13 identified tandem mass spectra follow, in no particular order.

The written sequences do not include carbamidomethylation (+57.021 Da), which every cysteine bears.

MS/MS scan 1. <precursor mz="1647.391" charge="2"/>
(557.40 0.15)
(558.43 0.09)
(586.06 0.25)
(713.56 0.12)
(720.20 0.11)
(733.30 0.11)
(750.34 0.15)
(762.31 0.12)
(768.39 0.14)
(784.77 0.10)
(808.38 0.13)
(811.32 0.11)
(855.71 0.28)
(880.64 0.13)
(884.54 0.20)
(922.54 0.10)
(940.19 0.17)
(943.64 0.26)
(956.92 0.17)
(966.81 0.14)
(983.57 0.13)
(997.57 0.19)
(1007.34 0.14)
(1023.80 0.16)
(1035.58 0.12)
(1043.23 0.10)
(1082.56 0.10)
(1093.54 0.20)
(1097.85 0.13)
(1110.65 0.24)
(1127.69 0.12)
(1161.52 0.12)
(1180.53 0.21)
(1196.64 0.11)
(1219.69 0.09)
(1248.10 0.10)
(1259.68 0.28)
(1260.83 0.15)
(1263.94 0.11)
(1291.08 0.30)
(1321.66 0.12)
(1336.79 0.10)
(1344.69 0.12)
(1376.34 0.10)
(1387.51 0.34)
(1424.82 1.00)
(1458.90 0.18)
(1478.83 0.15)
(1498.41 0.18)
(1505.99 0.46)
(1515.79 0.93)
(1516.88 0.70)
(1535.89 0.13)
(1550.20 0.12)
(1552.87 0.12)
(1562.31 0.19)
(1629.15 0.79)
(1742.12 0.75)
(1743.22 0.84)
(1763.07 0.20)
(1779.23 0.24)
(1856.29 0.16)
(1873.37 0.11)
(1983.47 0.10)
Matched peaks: 557.40 y5, 713.56 y7, 784.77 y8, 855.71 y9, 983.57 y10, 1259.68 y12, 1458.90 y14, 1515.79 y15, 1629.15 y16, 1742.12 y17, 1983.47 y19, 1562.31 y30^2, 943.64 b9, 1127.69 b11, 1552.87 b15, 1779.23 b17, 811.32 b8-18, 997.57 b10-17, 1110.65 b11-17, 1196.64 b12-18, 1535.89 b15-17, 1260.83 y12+i, 1516.88 y15+i, 1743.22 y17+i
Leading candidate: GNQFPEGVNALSPQIIIGAQYIQAAGVAFALK(+8.01)
Match confidence: 90%

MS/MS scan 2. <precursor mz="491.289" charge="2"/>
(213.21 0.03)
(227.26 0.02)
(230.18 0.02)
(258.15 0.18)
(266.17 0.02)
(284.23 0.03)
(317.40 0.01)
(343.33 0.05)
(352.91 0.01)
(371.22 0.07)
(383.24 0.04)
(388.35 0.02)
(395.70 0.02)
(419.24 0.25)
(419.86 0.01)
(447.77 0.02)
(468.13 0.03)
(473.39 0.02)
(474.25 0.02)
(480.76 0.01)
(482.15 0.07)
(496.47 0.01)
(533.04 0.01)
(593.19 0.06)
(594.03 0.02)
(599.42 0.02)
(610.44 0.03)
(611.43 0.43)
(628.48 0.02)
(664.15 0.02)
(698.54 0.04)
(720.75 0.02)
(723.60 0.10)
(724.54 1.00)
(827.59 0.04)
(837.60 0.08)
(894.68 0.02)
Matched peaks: 284.23 y2, 383.24 y3, 611.43 y5, 724.54 y6, 837.60 y7, 419.24 y7^2, 894.68 y8, 258.15 b3, 371.22 b4, 599.42 b6, 698.54 b7, 827.59 b8, 468.13 b5-18, 343.33 a4
Leading candidate: SGIIDIVEK(+8.01)
Match confidence: 99%

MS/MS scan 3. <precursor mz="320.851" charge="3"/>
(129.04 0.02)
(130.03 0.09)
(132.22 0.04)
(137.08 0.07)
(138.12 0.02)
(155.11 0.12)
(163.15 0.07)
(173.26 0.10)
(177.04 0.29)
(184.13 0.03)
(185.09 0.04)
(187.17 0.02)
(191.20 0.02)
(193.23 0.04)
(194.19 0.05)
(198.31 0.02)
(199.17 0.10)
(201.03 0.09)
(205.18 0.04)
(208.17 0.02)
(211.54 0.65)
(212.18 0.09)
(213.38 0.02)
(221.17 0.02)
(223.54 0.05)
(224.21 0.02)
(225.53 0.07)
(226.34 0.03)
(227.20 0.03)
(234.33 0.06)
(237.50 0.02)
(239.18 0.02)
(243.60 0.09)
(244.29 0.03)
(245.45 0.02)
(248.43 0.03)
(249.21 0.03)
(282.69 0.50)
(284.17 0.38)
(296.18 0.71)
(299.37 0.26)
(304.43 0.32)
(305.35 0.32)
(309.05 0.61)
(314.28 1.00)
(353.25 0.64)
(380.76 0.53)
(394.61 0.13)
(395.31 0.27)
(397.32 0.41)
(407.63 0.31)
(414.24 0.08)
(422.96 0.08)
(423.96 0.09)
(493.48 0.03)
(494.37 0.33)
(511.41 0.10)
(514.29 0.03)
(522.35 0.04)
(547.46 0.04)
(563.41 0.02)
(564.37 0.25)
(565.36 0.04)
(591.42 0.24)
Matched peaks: 155.11 y1, 284.17 y2, 397.32 y3, 199.17 y3^2, 511.41 y4, 353.25 b2, 564.37 b4, 282.69 b4^2, 591.42 y5-17, 565.36 b4+i
Leading candidate: R(+10.01)WPNIEK(+8.01)
Match confidence: 98%

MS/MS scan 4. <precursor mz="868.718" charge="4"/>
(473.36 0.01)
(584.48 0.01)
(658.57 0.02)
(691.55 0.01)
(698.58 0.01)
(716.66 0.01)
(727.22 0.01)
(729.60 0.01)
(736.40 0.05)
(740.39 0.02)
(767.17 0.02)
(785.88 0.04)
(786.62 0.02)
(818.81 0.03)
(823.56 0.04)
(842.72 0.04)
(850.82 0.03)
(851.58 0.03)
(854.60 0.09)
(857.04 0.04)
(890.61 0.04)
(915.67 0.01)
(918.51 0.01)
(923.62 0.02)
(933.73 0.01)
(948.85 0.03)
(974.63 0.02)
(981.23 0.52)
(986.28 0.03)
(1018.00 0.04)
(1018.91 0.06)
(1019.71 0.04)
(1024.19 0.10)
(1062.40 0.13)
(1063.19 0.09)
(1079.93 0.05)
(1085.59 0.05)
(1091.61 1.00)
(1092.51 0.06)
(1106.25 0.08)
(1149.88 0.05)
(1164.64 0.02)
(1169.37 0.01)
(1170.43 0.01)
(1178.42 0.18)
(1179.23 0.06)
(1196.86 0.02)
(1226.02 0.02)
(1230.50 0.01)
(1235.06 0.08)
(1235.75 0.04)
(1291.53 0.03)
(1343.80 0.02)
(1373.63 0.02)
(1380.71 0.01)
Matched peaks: 890.61 y15^2, 1106.25 y20^2, 1149.88 y21^2, 1178.42 y22^2, 785.88 y22^3, 823.56 y23^3, 1291.53 y24^2, 981.23 y27^3, 1024.19 y28^3, 1091.61 y30^3, 1062.40 y29^3 or y19^2
Leading candidate: SLSDEPVYILGSSSGSIVAMHVLK(+8.01)DYPEVVK(+8.01)K(+8.01)
Match confidence: 90%

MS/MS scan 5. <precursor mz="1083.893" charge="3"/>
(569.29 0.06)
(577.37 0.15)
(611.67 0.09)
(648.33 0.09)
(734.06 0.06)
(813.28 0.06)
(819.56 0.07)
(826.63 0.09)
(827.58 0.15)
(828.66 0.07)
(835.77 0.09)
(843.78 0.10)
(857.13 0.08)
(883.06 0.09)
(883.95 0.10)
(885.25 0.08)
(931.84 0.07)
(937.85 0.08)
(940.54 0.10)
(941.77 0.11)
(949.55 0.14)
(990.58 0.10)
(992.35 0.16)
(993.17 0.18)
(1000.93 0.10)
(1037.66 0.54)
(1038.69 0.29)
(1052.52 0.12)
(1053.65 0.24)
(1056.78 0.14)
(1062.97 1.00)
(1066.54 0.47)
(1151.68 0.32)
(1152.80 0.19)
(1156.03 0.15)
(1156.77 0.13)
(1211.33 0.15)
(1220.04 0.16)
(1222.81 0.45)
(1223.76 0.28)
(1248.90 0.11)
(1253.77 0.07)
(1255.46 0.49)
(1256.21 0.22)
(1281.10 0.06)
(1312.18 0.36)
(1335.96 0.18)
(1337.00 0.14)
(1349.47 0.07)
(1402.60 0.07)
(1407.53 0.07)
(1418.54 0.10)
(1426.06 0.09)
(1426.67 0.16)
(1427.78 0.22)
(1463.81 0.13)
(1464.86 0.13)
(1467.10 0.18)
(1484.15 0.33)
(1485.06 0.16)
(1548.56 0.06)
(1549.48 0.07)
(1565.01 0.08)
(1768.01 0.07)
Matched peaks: 577.37 y5, 827.58 y7, 1037.66 y9, 1151.68 y10, 1222.81 y11, 1335.96 y12, 1463.81 y14, 1565.01 y15, 826.63 y16^2, 883.95 y17^2, 941.77 y18^2, 992.35 y19^2, 1220.04 y23^2, 1255.46 y24^2, 1312.18 y25^2, 1426.67 y27^2, 1484.15 y28^2, 940.54 b8, 1053.65 b9, 843.78 b15^2, 1467.10 b28^2, 1548.56 b29^2, 885.25 b16-18^2, 1156.03 y22^2 or b22^2, 828.66 y7+i, 1038.69 y9+i, 1152.80 y10+i, 1223.76 y11+i, 1337.00 y12+i, 1464.86 y14+i
Leading candidate: M(+15.99)K(+8.01)DTQLAQITLTDDSTGAIANPIHLSTAYK(+8.01)
Match confidence: 99%

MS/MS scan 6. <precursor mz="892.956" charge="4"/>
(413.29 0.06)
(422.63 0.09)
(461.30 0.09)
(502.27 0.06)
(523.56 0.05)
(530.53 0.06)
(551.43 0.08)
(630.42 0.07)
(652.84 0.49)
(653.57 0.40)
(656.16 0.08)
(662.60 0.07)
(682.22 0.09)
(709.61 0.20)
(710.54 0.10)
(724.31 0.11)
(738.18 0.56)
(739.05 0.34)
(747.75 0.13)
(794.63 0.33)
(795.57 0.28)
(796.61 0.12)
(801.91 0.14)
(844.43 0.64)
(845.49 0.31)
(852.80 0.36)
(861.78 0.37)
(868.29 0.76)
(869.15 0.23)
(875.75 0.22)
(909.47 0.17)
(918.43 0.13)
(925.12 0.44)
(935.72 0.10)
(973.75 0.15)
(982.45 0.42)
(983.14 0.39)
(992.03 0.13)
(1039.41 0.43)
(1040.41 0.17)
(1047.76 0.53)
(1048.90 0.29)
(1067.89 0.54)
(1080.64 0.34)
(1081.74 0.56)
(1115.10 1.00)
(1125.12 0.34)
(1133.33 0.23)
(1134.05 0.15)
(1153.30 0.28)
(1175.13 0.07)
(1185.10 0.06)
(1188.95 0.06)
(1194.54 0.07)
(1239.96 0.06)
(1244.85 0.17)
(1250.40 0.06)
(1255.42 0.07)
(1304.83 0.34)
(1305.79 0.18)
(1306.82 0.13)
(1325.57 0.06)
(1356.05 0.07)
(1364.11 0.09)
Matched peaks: 551.43 y4, 844.43 y7, 422.63 y7^2, 1304.83 y11, 652.84 y11^2, 709.61 y12^2, 794.63 y14^2, 1188.95 y21^2, 861.78 b17^2, 918.43 b18^2, 1133.33 b22^2, 413.29 b4-17, 982.45 y17^2 or b19-18^2, 845.49 y7+i, 1305.79 y11+i
Leading candidate: INTTGGQIHGITQDGLDIFLGIPYAEPPVHDNR(+10.01)
Match confidence: 90%

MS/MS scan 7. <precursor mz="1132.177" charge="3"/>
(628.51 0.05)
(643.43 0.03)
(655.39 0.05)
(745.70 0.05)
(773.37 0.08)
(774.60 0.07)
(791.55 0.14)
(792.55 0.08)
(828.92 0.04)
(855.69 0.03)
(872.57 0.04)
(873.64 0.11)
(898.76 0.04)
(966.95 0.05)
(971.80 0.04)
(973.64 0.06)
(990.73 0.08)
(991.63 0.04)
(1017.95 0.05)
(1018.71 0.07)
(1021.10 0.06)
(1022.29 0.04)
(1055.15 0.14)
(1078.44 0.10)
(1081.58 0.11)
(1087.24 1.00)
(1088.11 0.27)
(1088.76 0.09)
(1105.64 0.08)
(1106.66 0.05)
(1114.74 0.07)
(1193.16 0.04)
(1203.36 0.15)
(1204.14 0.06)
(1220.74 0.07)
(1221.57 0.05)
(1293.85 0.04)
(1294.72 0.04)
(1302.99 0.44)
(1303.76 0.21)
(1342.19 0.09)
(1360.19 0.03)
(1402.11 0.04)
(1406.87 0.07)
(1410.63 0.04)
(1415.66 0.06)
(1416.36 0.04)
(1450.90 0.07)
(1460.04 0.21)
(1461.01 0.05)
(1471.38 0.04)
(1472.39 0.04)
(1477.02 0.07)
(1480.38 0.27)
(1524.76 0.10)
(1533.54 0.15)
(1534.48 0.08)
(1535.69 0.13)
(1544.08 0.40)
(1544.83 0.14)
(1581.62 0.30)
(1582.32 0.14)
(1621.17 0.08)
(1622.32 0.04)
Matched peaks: 990.73 y8, 1105.64 y9, 1220.74 y10, 1302.99 y21^2, 1360.19 y22^2, 1410.63 y23^2, 1581.62 y26^2, 1087.24 y27^3, 791.55 b7, 1203.36 b20^2, 1544.08 b25^2, 773.37 b7-18, 792.55 b7+i, 991.63 y8+i, 1106.66 y9+i, 1221.57 y10+i
Leading candidate: K(+8.01)PPFPTDGYGYEYNQR(+10.01)QDDDNYFEQPGK(+8.01)
Match confidence: 90%

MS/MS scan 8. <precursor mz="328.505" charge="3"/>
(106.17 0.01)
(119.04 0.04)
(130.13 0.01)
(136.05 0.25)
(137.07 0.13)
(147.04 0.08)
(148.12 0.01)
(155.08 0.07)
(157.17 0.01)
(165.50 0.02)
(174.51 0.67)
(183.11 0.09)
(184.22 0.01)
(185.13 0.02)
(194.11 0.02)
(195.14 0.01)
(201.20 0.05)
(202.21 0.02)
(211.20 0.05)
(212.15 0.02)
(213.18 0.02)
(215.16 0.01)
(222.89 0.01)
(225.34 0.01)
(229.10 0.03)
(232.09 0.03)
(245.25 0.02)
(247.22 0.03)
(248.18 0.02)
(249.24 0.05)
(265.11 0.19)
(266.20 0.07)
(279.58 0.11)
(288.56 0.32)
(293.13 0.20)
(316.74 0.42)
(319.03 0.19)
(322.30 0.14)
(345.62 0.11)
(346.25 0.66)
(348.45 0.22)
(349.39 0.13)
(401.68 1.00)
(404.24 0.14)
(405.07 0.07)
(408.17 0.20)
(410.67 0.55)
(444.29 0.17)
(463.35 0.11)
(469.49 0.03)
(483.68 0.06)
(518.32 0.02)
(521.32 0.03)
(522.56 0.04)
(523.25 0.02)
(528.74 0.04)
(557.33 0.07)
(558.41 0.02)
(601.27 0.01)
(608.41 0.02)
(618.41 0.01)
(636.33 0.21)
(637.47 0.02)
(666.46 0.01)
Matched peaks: 155.08 y1, 348.45 y3, 463.35 y4, 232.09 y4^2, 288.56 y5^2, 346.25 y6^2, 410.67 y7^2, 293.13 b2, 408.17 b3, 521.32 b4, 636.33 b5, 319.03 b5^2, 265.11 a2, 136.05 Imm-Y, 637.47 b5+i
Leading candidate: YEDLDGK(+8.01)K(+8.01)
Match confidence: 98%

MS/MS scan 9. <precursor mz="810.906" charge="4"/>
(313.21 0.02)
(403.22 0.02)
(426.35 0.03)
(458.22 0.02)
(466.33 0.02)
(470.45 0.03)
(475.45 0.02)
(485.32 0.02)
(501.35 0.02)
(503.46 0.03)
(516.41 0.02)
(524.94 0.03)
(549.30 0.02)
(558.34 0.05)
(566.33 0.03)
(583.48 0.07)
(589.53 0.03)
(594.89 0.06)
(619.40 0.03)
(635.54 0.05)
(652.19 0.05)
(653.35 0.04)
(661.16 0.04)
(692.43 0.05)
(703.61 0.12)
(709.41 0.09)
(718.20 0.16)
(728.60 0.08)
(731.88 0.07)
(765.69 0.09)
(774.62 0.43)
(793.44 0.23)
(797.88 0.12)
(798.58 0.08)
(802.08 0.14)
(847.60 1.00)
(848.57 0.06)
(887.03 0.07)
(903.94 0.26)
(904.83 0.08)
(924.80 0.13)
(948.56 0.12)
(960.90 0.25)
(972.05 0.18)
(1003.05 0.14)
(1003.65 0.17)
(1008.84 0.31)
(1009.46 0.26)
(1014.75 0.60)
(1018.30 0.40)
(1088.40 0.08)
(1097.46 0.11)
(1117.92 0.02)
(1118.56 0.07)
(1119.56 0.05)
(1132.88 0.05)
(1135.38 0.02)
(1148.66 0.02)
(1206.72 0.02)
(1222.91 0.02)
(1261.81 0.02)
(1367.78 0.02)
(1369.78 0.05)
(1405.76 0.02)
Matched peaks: 619.40 y5, 903.94 y16^2, 1018.30 y18^2, 1097.46 y20^2, 924.80 y25^3, 948.56 y26^3, 972.05 y27^3, 1014.75 y28^3, 583.48 b6, 524.94 b10^2, 1206.72 b12, 774.62 b15^2, 566.33 b6-17, 1118.56 b11-17, 765.69 b15-18^2, 718.20 b14^2 or y6, 847.60 y7 or y15^2, 1009.46 y18-17^2 or y18-18^2, 1119.56 b11-17+i
Leading candidate: AQQAAIK(+8.01)EEASANNLSDTSQEAQEVQEAK(+8.01)K(+8.01)
Match confidence: 99%

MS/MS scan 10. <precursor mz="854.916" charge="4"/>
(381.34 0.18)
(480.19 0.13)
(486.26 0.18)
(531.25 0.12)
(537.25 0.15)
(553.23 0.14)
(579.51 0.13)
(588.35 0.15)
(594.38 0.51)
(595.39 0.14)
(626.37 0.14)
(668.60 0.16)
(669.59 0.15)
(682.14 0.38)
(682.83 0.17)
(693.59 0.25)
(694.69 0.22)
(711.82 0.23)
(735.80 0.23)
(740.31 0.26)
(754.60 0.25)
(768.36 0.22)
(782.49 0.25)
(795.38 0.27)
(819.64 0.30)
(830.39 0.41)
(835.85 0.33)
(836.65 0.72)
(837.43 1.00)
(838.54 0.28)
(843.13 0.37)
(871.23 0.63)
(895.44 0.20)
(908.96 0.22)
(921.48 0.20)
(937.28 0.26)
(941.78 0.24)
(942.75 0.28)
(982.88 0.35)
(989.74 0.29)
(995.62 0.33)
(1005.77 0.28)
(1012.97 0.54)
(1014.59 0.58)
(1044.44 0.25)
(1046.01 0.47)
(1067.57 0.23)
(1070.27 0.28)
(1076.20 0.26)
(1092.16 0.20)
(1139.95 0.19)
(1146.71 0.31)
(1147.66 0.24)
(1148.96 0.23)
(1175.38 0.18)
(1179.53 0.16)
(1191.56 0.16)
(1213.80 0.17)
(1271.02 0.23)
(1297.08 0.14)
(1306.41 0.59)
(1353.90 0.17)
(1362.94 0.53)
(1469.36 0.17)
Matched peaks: 381.34 y3, 480.19 y4, 537.25 y5, 594.38 y6, 693.59 y7, 836.65 y16^2, 1146.71 b10, 908.96 b17^2, 937.28 b18^2, 1148.96 b21^2, 1213.80 b22^2, 1271.02 b23^2, 1306.41 b24^2, 1362.94 b25^2, 1469.36 b28^2, 740.31 b7-17, 1297.08 b24-18^2, 595.39 y6+i, 1147.66 b10+i
Leading candidate: GQYGDVHIEFTPNETGAGFEFENAIVGGVVPR(+10.01)
Match confidence: 90%

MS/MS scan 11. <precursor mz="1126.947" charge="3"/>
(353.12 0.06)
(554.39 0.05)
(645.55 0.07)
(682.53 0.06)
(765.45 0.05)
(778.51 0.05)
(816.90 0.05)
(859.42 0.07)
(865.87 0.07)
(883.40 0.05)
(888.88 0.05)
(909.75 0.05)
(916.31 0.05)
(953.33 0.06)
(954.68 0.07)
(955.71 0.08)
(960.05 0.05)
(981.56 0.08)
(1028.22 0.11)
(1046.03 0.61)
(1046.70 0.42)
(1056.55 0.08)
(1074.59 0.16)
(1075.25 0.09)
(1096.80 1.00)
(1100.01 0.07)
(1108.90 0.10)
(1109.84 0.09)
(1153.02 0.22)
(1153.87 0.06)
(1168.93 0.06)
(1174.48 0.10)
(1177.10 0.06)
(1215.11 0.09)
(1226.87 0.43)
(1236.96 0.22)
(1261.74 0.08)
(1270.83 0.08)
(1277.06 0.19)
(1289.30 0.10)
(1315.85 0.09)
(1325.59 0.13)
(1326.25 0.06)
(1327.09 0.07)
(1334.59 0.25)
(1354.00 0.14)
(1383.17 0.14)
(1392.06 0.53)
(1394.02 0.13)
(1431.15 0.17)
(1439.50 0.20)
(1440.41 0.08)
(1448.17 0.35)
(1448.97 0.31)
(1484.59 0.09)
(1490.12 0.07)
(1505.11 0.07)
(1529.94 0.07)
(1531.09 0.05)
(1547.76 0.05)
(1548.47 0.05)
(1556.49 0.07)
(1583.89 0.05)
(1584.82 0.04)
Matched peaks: 1529.94 y15, 765.45 y15^2, 1046.03 y20^2, 1096.80 y21^2, 1153.02 y22^2, 1226.87 y23^2, 1277.06 y24^2, 1334.59 y25^2, 1392.06 y26^2, 1448.17 y27^2, 1505.11 y28^2, 1548.47 y29^2, 1074.59 b10, 1439.50 y27-18^2, 353.12 b4-18, 1056.55 b10-18, 1270.83 b12-18, 1325.59 y25-18^2 or y25-17^2, 1383.17 y26-17^2 or y26-18^2, 1531.09 y15+i
Leading candidate: GLLSIIDNTFLTPYLSTPLAEGADIVLHSATK(+8.01)
Match confidence: 90%

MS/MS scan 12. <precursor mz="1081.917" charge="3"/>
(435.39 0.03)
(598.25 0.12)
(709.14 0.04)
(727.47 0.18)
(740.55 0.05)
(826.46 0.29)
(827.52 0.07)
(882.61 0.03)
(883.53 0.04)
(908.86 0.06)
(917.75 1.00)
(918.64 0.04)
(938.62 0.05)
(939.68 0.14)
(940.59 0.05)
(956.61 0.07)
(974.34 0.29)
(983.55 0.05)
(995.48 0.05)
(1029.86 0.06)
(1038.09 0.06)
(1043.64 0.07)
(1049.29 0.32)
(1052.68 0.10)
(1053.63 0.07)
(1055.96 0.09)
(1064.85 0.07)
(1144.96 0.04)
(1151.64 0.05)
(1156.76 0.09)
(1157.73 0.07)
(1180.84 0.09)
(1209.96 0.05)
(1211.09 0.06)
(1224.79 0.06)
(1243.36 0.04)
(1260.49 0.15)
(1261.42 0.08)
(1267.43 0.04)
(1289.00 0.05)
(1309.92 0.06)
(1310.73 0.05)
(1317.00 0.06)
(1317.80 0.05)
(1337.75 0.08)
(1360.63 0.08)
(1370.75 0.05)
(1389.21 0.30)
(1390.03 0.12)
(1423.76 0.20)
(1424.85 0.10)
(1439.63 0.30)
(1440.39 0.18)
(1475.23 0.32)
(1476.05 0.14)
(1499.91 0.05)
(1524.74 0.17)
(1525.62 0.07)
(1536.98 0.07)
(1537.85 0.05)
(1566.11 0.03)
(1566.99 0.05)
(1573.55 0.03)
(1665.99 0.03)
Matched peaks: 956.61 y8, 1055.96 y9, 1156.76 y10, 1370.75 y12, 882.61 y15^2, 1260.49 y22^2, 1317.00 y23^2, 1360.63 y24^2, 1389.21 y25^2, 1439.63 y26^2, 1475.23 y27^2, 1524.74 y28^2, 1049.29 y29^3, 826.46 b9, 995.48 b19^2, 1144.96 b22^2, 1157.73 y10+i
Leading candidate: VPVATGSLTELTVVLEK(+8.01)QDVTVEQVNEAMK(+8.01)
Match confidence: 99%

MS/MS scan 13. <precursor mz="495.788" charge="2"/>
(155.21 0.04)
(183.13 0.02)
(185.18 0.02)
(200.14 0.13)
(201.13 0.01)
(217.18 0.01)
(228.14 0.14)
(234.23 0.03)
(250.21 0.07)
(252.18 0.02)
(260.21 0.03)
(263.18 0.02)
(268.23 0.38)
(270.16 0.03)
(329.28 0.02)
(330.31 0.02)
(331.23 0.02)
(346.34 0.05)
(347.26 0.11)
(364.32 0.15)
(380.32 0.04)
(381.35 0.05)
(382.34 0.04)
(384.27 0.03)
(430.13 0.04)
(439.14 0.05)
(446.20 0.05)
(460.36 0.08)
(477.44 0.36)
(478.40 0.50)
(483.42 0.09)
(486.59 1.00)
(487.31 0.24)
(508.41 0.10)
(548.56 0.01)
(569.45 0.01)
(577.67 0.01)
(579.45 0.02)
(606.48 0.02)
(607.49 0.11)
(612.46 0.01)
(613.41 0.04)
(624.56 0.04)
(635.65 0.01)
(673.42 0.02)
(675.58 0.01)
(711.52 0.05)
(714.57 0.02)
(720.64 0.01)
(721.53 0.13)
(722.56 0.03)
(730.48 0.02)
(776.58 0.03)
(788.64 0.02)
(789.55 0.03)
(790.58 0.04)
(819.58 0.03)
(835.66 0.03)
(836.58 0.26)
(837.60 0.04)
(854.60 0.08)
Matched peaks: 155.21 y1, 270.16 y2, 384.27 y3, 483.42 y4, 711.52 y6, 508.41 b4, 607.49 b5, 721.53 b6, 836.58 b7, 347.26 y6-18^2, 263.18 b2-17, 819.58 b7-17, 579.45 a5, 486.59 precursor-18^2, 722.56 b6+i, 837.60 b7+i
Leading candidate: LR(+10.01)VEVNDK(+8.01)
Match confidence: 99%

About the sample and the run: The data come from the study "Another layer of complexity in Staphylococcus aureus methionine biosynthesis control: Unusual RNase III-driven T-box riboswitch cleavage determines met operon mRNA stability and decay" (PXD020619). The sample is from Staphylococcus aureus subsp. aureus str. Newman. The digesting enzyme was trypsin. Fragments were measured at unit resolution, so match them within 0.5 m/z.